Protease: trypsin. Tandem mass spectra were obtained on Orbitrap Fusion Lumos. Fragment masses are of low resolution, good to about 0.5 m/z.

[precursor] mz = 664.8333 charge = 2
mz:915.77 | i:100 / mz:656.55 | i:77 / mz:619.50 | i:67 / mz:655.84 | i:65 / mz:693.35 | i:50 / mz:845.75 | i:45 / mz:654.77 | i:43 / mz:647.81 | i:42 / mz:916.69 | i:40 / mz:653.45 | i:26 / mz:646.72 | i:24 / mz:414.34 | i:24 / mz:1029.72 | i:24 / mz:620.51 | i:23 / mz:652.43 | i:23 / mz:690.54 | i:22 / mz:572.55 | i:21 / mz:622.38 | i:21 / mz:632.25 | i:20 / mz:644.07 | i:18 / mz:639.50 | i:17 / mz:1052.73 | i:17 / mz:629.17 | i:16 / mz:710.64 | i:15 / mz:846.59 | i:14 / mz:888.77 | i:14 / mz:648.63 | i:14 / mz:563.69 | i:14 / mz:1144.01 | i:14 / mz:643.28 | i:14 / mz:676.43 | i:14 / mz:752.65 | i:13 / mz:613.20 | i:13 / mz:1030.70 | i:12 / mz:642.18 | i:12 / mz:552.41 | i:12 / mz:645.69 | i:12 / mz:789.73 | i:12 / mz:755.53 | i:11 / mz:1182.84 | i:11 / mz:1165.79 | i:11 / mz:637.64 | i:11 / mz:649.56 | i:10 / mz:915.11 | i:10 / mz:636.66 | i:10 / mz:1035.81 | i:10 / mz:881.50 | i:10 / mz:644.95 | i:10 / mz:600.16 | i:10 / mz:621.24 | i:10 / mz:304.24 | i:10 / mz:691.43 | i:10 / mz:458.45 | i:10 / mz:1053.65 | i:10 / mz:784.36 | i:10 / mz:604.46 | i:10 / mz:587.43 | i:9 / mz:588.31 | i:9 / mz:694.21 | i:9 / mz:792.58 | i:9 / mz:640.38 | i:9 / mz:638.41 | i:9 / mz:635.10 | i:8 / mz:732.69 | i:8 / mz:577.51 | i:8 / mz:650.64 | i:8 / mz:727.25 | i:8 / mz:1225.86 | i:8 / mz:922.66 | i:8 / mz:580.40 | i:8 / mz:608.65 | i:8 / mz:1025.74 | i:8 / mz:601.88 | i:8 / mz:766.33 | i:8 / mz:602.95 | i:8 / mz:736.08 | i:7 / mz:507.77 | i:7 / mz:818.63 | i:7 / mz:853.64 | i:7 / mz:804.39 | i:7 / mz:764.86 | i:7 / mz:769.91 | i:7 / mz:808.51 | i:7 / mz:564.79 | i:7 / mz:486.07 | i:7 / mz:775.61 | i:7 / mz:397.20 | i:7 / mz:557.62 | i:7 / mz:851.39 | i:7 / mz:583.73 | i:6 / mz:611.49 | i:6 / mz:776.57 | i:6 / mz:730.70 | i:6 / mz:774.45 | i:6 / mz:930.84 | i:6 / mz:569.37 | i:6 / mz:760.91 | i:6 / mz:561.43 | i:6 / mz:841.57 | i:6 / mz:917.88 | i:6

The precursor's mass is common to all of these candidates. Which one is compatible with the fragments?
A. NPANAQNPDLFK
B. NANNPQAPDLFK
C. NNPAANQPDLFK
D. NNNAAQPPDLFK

B

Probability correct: 99%
Marked peaks:
397.20	b4-NH3
414.34	b4
458.45	y8(2+)
572.55	y10(2+)
611.49	a6
619.50	y5
620.51	y5 M+1
622.38	b6-NH3
639.50	b6
640.38	b6 M+1
655.84	p-H2O(2+)
690.54	y6
691.43	y6 M+1
818.63	y7
915.77	y8
916.69	y8 M+1
922.66	b9
1029.72	y9
1030.70	y9 M+1
1182.84	b11